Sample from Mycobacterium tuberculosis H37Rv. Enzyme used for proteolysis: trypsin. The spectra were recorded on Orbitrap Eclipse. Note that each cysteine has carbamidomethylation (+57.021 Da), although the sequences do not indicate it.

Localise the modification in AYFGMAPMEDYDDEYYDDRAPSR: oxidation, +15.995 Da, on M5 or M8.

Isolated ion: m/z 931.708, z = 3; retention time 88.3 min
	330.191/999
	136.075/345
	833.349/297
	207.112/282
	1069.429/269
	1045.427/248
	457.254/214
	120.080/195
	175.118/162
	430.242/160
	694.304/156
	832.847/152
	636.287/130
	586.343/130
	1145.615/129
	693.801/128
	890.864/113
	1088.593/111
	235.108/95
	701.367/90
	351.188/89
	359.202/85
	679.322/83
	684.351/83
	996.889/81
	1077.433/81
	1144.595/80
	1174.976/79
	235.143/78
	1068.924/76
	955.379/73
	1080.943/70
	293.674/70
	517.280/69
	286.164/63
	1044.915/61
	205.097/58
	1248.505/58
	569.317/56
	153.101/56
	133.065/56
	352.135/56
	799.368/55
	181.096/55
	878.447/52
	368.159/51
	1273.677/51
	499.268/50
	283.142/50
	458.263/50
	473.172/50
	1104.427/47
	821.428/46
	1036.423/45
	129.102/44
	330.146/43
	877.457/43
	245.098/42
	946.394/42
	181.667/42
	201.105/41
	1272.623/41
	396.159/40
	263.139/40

With the modification on M5 there is a fit to y17++ at 1068.924 and y18++ at 1104.427; with it on M8 there is not. M5 is the site: AYFGM(+15.99)APMEDYDDEYYDDRAPSR.

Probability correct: 0.95
Peak annotations: imm Y = 136.075 | y13++ isotope = 833.349 | a2+ = 207.112 | imm F = 120.080 | y1+ = 175.118 | y4+ = 430.242 | y11++ isotope = 694.304 | y13++ = 832.847 | y10++ = 636.287 | y5+ = 586.343 | y11++ = 693.801 | b2+ = 235.108 | y6+ = 701.367 | y6++ = 351.188 | y3+ = 359.202 | y6-NH3+ = 684.351 | y17++ = 1068.924 | y5++ = 293.674 | y5-NH3+ = 569.317 | FGM(+15.99) internal = 352.135 | y7-NH3+ = 799.368 | YFG internal = 368.159 | PMED internal = 473.172 | y18++ = 1104.427